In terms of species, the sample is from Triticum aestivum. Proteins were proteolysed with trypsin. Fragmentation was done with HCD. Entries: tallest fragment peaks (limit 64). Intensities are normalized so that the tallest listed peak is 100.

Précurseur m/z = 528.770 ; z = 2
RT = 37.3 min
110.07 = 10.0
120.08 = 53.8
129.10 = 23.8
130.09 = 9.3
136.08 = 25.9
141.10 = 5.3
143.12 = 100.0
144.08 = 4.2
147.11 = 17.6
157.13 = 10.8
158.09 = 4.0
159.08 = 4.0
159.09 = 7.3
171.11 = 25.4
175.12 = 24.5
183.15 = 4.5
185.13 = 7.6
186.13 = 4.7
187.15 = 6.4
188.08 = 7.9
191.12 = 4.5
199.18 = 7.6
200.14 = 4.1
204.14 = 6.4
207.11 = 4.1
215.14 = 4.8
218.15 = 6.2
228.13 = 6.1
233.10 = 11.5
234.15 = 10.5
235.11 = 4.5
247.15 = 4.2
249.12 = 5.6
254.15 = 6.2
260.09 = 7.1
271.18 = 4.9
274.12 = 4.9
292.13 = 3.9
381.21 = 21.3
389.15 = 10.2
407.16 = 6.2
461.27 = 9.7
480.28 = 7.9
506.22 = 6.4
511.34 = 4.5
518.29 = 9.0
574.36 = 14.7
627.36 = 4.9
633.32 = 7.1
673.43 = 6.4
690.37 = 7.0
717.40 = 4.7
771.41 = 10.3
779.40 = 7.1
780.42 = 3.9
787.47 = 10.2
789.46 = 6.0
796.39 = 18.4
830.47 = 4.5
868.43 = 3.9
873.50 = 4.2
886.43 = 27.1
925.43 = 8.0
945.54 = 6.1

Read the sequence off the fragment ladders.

Precursor m/z 528.770, charge 2+, neutral mass 1055.525 Da.

Here is the y series, read from the C-terminus and starting from water plus a proton (19.018):
y1 147.11: +128.09 = K
y2 234.15: +87.04 = S
y3 381.21: +147.06 = F
y4 480.28: +99.07 = V
y5 627.36: +147.08 = F
y7 771.41: +144.05 = a gap consistent with G + S
y8 886.43: +115.02 = D
Taking the last y ion from MH+ leaves 170.10 = a gap consistent with A + V, or G + L/I

That gives <gap 170.10>D<gap 144.05>FVFSK; these steps do not settle the rest.

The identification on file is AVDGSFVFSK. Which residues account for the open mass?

Gap 170.10 -> AV (170.106)
Gap 144.05 -> GS (144.053)
Total: 1055.529 Da calculated, 1055.525 Da from the precursor.

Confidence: very high
Fragment annotation: 120.08 is immonium F, 129.10 is y1-H2O, 130.09 is y1-NH3, 143.12 is a2, 147.11 is y1, 171.11 is b2, 207.11 is int. SF-CO, 234.15 is y2, 235.11 is int. SF, 247.15 is int. FV, 260.09 is int. DGS, 274.12 is int. GSF-H2O, 292.13 is int. GSF, 381.21 is y3, 407.16 is int. DGSF, 480.28 is y4, 627.36 is y5, 771.41 is y7, 868.43 is y8-H2O, 886.43 is y8